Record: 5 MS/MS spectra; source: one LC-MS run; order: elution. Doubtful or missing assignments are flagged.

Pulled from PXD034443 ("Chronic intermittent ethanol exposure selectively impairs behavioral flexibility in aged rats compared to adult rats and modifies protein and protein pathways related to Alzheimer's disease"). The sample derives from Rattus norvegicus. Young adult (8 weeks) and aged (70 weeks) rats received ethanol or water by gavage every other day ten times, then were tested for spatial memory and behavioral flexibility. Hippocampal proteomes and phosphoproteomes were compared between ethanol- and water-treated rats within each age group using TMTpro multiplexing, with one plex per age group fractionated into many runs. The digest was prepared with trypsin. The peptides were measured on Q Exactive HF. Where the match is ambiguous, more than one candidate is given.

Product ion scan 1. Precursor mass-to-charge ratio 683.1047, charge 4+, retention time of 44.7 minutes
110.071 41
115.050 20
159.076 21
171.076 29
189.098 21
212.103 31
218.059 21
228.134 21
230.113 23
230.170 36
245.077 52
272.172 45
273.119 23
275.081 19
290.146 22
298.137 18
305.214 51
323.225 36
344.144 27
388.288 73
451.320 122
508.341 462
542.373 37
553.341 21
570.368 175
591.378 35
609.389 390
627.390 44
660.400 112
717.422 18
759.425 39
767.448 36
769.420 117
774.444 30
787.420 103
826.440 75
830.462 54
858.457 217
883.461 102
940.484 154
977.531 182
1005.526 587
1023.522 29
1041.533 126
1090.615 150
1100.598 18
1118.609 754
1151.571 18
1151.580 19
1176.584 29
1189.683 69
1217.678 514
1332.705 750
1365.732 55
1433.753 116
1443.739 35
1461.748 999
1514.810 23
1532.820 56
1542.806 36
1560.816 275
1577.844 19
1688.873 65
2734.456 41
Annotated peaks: 451.32 (y1+ +K(tmtpro)), 508.34 (y2+ +G), 609.39 (y3+ +T), 769.42 (y4+ +C(cam)), 826.44 (y5+ +G), 883.46 (y6+ +G), 940.48 (y7+ +G), 1041.53 (y8+ +T), 570.37 (b2+ +K(tmtpro)H), 627.39 (b3+ +G), 787.42 (b4+ +C(cam)), 858.46 (b5+ +A), 1005.53 (b6+ +F), 1118.61 (b7+ +L), 1217.68 (b8+ +V), 1332.71 (b9+ +D), 1461.75 (b10+ +E), 1560.82 (b11+ +V), 1688.87 (b12+ +Q), 591.38 (y3-H2O+), 1023.52 (y8-H2O+), 1151.58 (y9-H2O+), 553.34 (b2-NH3+), 1100.60 (b7-H2O+), 1443.74 (b10-H2O+), 1542.81 (b11-H2O+), 542.37 (a2+), 759.43 (a4+), 830.46 (a5+), 977.53 (a6+), 1090.62 (a7+), 1189.68 (a8+), 1433.75 (a10+), 1532.82 (a11+), 115.05 (GG internal), 159.08 (TG internal), 212.10 (QT-H2O internal), 218.06 (GC(cam) internal), 228.13 (VQ internal), 230.11 (QT internal), 245.08 (DE internal), 273.12 (TGGG internal), 275.08 (GGC(cam) internal), 344.14 (VDE internal), 110.07 (imm H), 305.21 (intact tag)
Possible sequences:
1. K(tmtpro)HGC(cam)AFLVDEVQTGGGC(cam)TGK(tmtpro) (confidence 99%)
Mass error: -0.9 ppm; Matched intensity: 92%; Observed mass: 2728.390 Da; Residues whose order the peaks leave open: K1-H2

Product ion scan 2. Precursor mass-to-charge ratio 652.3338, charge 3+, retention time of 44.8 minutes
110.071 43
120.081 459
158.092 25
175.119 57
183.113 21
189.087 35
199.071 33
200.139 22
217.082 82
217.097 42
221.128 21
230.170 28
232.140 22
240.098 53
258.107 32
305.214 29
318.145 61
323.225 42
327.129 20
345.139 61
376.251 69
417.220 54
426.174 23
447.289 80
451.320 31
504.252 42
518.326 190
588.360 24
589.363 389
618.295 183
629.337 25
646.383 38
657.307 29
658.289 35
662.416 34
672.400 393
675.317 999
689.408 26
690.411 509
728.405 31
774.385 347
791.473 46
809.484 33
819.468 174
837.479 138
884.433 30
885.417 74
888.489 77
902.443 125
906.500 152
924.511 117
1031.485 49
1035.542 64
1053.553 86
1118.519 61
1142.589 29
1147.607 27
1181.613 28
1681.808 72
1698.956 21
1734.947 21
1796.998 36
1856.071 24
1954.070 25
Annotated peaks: 175.12 (y1+ +R), 232.14 (y2+ +G), 417.22 (y5+ +GGA), 504.25 (y6+ +S), 618.30 (y8+ +GG), 675.32 (y9+ +G), 774.39 (y10+ +V), 902.44 (y11+ +Q), 1031.49 (y12+ +E), 1118.52 (y13+ +S), 376.25 (b1+ +(tmtpro)-A), 447.29 (b2+ +A), 518.33 (b3+ +A), 589.36 (b4+ +A), 690.41 (b5+ +T), 837.48 (b6+ +F), 924.51 (b7+ +S), 1053.55 (b8+ +E), 1181.61 (b9+ +Q), 158.09 (y1-NH3+), 657.31 (y9-H2O+), 658.29 (y9-NH3+), 884.43 (y11-H2O+), 885.42 (y11-NH3+), 672.40 (b5-H2O+), 819.47 (b6-H2O+), 906.50 (b7-H2O+), 1035.54 (b8-H2O+), 662.42 (a5+), 809.48 (a6+), 189.09 (SE-CO internal), 199.07 (SE-H2O internal), 217.08 (SE internal), 240.10 (EQ-H2O internal), 258.11 (EQ internal), 327.13 (SEQ-H2O internal), 345.14 (SEQ internal), 120.08 (imm F), 305.21 (intact tag)
Possible sequences:
1. (tmtpro)-AAAATFSEQVGGGSGGAGR (confidence 99%)
Mass error: -1.7 ppm; Matched intensity: 86%; Observed mass: 1953.980 Da; Residues whose order the peaks leave open: G15-A17

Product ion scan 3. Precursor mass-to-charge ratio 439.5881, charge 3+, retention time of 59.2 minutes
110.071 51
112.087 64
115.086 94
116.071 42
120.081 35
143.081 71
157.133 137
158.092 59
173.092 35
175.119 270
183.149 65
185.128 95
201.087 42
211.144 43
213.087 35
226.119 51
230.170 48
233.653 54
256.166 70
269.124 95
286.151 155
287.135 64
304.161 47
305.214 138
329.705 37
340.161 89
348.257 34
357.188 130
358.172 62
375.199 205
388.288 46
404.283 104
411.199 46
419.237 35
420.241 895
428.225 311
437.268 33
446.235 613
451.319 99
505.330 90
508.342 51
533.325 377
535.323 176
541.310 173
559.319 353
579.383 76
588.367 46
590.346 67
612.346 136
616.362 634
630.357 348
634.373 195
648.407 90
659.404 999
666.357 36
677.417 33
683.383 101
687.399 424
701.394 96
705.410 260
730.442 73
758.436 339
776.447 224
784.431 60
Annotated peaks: 175.12 (y1+ +R), 286.15 (y2+ +E(-h2o)), 357.19 (y3+ +A), 428.23 (y4+ +A), 541.31 (y5+ +L), 612.35 (y6+ +A), 683.38 (y7+ +A), 784.43 (y8+ +T), 420.24 (b1+ +(tmtpro)-D), 533.33 (b2+ +I), 634.37 (b3+ +T), 705.41 (b4+ +A), 776.45 (b5+ +A), 158.09 (y1-NH3+), 269.12 (y2-NH3+), 340.16 (y3-NH3+), 411.20 (y4-NH3+), 666.36 (y7-NH3+), 616.36 (b3-H2O+), 687.40 (b4-H2O+), 758.44 (b5-H2O+), 505.33 (a2+), 677.42 (a4+), 115.09 (AA-CO internal), 143.08 (AA internal), 157.13 (AL-CO internal), 173.09 (TA internal), 185.13 (AL internal), 256.17 (AAL internal), 112.09 (imm R-NH3), 305.21 (intact tag)
Possible sequences:
1. (tmtpro)-DITAALAAE(-h2o)R (confidence 50%)
Observed mass: 1315.742 Da

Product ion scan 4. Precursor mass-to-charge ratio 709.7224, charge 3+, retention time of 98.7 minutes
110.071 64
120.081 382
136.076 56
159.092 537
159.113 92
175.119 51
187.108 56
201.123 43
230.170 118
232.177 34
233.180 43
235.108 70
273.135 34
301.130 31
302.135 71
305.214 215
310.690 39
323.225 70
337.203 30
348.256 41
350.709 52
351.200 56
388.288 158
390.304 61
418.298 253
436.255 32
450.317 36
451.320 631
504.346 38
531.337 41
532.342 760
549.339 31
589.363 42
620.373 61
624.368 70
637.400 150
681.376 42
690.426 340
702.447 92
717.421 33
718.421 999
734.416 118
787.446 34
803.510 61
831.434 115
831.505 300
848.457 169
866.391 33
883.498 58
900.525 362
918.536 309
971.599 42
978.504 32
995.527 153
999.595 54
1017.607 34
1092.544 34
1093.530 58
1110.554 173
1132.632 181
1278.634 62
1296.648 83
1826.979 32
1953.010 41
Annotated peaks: 451.32 (y1+ +K(tmtpro)), 637.40 (y2+ +W), 734.42 (y3+ +N(-nh3)), 848.46 (y4+ +N), 995.53 (y5+ +F), 1110.55 (y6+ +D), 1296.65 (y8+ +SV), 418.30 (b1+ +(tmtpro)-L), 532.34 (b2+ +N), 718.42 (b3+ +W), 831.51 (b4+ +L), 918.54 (b5+ +S), 1017.61 (b6+ +V), 1132.63 (b7+ +D), 620.37 (y2-NH3+), 310.69 (y2-NH3++), 831.43 (y4-NH3+), 978.50 (y5-NH3+), 1092.54 (y6-H2O+), 1093.53 (y6-NH3+), 1278.63 (y8-H2O+), 900.53 (b5-H2O+), 999.60 (b6-H2O+), 390.30 (a1+), 504.35 (a2+), 690.43 (a3+), 803.51 (a4+), 159.11 (SV-CO internal), 187.11 (SV internal), 201.12 (LS internal), 273.14 (NW-CO internal), 301.13 (NW internal), 302.14 (SVD internal), 120.08 (imm F), 159.09 (imm W), 305.21 (intact tag)
Possible sequences:
1. (tmtpro)-LNWLSVDFNN(-nh3)WK(tmtpro) (confidence 55%)
2. (tmtpro)-LNWLSVDFN(-nh3)NWK(tmtpro) (confidence 20%)
The site of the modification is ambiguous.
Observed mass: 2126.145 Da

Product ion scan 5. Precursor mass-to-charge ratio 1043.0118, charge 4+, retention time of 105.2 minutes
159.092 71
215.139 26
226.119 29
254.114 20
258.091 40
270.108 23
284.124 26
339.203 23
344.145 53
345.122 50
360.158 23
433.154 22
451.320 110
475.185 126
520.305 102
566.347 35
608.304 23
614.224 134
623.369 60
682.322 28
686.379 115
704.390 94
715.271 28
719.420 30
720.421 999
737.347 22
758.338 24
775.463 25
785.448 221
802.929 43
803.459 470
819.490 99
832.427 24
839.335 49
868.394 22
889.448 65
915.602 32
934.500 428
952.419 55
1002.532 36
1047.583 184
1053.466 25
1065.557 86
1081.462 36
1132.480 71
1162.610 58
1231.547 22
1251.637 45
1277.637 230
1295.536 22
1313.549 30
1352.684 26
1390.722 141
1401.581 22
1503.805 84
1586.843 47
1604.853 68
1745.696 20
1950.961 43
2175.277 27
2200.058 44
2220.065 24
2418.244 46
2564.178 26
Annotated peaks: 451.32 (y1+ +K(tmtpro)), 566.35 (y2+ +D), 623.37 (y3+ +G), 720.42 (y4+ +P), 819.49 (y5+ +V), 1065.56 (y7+ +MD), 1251.64 (y8+ +W), 1352.68 (y9+ +T), 1950.96 (y15+), 2220.07 (y18+ +PGD), 2564.18 (y21+ +PC(cam)S), 520.31 (b2+ +(tmtpro)-TN), 704.39 (b4+ +PS), 803.46 (b5+ +V), 934.50 (b6+ +M), 1047.58 (b7+ +I), 1162.61 (b8+ +D), 1277.64 (b9+ +D), 1390.72 (b10+ +L), 1503.81 (b11+ +L), 1604.85 (b12+ +T), 686.38 (b4-H2O+), 785.45 (b5-H2O+), 1586.84 (b12-H2O+), 2200.06 (b18-H2O+), 775.46 (a5+), 215.14 (LT internal), 226.12 (PGA internal), 258.09 (PC(cam) internal), 270.11 (PGD internal), 339.20 (PGAI internal), 344.15 (IDD internal), 345.12 (PC(cam)S internal), 360.16 (MID internal), 433.15 (WMD internal), 475.19 (MIDD internal), 614.22 (PC(cam)SPGD internal), 159.09 (imm W)
Possible sequences:
1. (tmtpro)-TNPSVMIDDLLTPC(cam)SPGDPGAIEMTWMDVPGDK(tmtpro) at M+1 (confidence 99%)
Matched intensity: 84%; Observed mass: 4168.018 Da (M+1 peak); Residues whose order the peaks leave open: T1-N2, P3-S4, P13-S15, P16-D18, P19-M24, M27-D28